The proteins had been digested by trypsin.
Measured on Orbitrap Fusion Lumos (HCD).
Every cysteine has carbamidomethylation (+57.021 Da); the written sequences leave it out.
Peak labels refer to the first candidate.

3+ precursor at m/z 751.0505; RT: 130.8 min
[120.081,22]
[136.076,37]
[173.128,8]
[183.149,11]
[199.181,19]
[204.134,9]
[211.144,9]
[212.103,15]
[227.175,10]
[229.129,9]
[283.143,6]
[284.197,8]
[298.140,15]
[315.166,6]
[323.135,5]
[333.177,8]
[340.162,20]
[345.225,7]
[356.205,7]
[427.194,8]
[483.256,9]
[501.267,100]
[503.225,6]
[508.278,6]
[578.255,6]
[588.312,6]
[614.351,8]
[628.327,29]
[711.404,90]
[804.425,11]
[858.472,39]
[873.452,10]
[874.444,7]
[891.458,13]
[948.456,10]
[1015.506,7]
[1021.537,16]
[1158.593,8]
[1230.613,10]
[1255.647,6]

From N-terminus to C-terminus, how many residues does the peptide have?
The peptide has 21 residues.

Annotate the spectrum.
204.134 -> y2; 333.177 -> y3; 501.267 -> y5; 614.351 -> y6; 711.404 -> y7; 356.205 -> y7 2+; 858.472 -> y8; 1021.537 -> y9; 874.444 -> y16 2+; 227.175 -> b2; 284.197 -> b3; 804.425 -> b8; 891.458 -> b9; 1230.613 -> b12; 315.166 -> y3-H2O; 483.256 -> y5-H2O; 873.452 -> b9-H2O; 199.181 -> a2; 183.149 -> internal PL-CO; 211.144 -> internal PL; 212.103 -> internal PN; 298.140 -> internal PAE; 340.162 -> internal PNQ; 427.194 -> internal SPNQ; 503.225 -> internal PNQY; 508.278 -> internal PLPAE; 120.081 -> imm F; 136.076 -> imm Y

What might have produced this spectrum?
LLGYGSNVSPNQYFPLPAEGK [confident, 99%]

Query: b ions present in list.
b2, b3, b8, b9 and b12.

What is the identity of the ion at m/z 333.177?
The signal at m/z 333.177 is annotated y3: the last 3 residues (EGK), charge 1+.

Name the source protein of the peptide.
Target of Nesh-SH3 (ABI3BP, Q7Z7G0), residues 60 to 80.